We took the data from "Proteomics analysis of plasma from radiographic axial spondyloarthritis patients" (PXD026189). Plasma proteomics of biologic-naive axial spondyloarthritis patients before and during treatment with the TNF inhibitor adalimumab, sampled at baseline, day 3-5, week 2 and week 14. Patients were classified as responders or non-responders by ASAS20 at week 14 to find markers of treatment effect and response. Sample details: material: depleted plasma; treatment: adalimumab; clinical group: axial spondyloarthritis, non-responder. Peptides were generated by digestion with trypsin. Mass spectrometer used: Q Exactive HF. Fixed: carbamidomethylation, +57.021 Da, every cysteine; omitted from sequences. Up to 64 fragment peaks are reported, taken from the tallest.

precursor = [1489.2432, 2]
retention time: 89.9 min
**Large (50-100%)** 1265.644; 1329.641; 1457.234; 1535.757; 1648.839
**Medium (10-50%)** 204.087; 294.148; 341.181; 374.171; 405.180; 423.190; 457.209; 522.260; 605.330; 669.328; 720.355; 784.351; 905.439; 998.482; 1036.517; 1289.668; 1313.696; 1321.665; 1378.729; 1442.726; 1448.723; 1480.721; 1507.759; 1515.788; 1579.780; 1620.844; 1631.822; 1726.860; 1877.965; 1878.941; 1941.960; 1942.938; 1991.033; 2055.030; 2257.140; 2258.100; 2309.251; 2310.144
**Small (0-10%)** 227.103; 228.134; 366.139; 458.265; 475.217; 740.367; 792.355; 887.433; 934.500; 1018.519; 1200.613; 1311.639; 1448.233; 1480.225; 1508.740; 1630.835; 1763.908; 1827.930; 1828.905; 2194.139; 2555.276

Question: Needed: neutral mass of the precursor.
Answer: 2976.472 Da, i.e. (m/z − 1.00728) × 2.

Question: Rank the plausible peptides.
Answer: FSTPEFTILNTFHIPSFTIDFVEM(+15.99)K
How sure: 0.99

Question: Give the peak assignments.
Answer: int(PE) = 227.10, int(LN) = 228.13, y2 = 294.15, int(PEF) = 374.17, y3-H2O = 405.18, y3 = 423.19, y4-CH4SO = 458.27, int(TPEF) = 475.22, y4 = 522.26, y5-CH4SO = 605.33, y5 = 669.33, y6-CH4SO = 720.36, y6 = 784.35, b7-H2O = 792.36, b8-H2O = 905.44, y8 = 998.48, b9-H2O = 1018.52, y11-CH4SO = 1265.64, y22-CH4SO^2 = 1289.67, y11-H2O = 1311.64, y22^2 = 1321.67, y11 = 1329.64, y12-CH4SO = 1378.73, y12 = 1442.73, p-CH4SO^2 = 1457.23, p-H2O^2 = 1480.23, p-NH3^2 = 1480.72, a13 = 1507.76, y13-CH4SO = 1515.79, b13 = 1535.76, y13 = 1579.78, a14 = 1620.84, b14-H2O = 1630.84, b14-NH3 = 1631.82, b14 = 1648.84, y14 = 1726.86, y15-CH4SO = 1763.91, y15 = 1827.93, y16 = 1941.96, y17-CH4SO = 1991.03, y17 = 2055.03, b19 = 2194.14, b22 = 2555.28